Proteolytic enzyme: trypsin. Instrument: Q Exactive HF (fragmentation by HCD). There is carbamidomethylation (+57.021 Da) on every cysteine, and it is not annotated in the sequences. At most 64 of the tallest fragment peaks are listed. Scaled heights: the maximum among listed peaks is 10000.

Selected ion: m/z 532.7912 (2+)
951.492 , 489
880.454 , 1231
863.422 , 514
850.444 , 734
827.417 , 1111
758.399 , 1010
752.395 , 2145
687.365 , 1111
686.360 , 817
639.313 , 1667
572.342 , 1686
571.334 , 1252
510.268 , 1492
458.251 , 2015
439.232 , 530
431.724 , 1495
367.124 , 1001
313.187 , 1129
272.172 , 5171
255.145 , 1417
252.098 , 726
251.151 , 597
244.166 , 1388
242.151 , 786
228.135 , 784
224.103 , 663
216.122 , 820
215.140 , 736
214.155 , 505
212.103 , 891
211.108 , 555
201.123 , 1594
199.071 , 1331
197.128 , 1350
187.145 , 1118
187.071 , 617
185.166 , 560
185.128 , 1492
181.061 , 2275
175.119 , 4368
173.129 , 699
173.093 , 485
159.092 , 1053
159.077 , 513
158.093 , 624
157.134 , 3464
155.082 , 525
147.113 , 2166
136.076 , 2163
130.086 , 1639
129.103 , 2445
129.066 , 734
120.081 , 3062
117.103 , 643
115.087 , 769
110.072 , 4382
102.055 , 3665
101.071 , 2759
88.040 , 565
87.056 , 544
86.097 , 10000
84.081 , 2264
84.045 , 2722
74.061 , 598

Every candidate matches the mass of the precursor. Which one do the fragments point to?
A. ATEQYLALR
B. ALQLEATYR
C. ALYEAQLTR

B
b and y ion matches: 2 for A, 8 for B and 3 for C.

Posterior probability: 99%
Peak identities: 74.061 imm T | 84.045 imm E-18 | 86.097 imm L/I | 101.071 imm Q | 102.055 imm E | 136.076 imm Y | 157.134 a2 | 158.093 y1-17 | 175.119 y1 | 185.128 b2 | 313.187 b3 | 431.724 y7-18^2 | 439.232 y3 | 510.268 y4 | 639.313 y5 | 752.395 y6 | 863.422 y7-17 | 880.454 y7